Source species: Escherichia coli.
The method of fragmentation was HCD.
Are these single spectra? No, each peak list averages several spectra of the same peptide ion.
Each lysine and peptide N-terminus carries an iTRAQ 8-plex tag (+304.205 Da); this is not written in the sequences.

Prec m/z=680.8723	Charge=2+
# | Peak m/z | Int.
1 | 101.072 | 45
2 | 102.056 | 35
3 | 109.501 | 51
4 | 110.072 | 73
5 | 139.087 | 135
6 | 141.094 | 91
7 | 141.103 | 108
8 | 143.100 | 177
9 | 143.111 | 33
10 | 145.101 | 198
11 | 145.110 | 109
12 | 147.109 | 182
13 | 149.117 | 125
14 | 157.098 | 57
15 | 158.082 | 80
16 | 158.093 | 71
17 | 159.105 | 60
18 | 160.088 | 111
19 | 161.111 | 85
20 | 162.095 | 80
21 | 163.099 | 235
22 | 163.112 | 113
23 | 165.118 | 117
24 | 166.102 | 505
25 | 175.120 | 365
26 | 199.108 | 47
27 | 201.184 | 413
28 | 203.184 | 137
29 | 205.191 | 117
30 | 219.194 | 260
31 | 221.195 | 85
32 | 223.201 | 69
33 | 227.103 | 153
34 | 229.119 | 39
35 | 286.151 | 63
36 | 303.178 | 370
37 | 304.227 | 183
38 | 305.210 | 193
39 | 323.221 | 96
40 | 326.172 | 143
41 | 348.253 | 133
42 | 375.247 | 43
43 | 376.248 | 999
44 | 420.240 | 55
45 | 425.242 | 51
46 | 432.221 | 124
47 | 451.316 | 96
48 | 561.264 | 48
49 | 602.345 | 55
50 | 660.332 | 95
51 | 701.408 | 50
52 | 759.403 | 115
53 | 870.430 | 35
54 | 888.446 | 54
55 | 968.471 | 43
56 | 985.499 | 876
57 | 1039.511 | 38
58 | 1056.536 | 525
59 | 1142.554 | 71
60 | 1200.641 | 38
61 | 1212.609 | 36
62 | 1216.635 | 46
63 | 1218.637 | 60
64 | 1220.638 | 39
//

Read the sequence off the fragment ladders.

Precursor neutral mass is 1359.730 Da (m/z 680.8723, charge state 2+).

y ions in order from the C-terminus, measured from water plus a proton (19.018):
y1 175.120: +156.102 = R
y2 303.178: +128.058 = Q
y3 432.221: +129.043 = E
y4 561.264: +129.043 = E
y5 660.332: +99.068 = V
y6 759.403: +99.071 = V
y7 888.446: +129.043 = E
y8 985.499: +97.053 = P
Between the last y ion and the whole peptide (MH+): 375.24 = A with the terminal +304.21

b-ion series, N-terminus onward, starting at 1.007 (a proton):
b1 376.248: +375.241 = A with the terminal +304.21
b3 602.345: +226.097 = a gap that fits E + P (order open)
b4 701.408: +99.063 = V

The matching peptide is APEVVEEQR; 1359.730 Da is its calculated mass.

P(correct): 99%
Marked peaks:
Q immonium	101.072
E immonium	102.056
y1-NH3	158.093
y1	175.120
y2-NH3	286.151
y2	303.178
intact tag	305.210
internal PEV	326.172
a1	348.253
b1	376.248
internal PEVV	425.242
y3	432.221
y4	561.264
b3	602.345
y5	660.332
b4	701.408
y6	759.403
y7-H2O	870.430
y7	888.446
y8-NH3	968.471
y8	985.499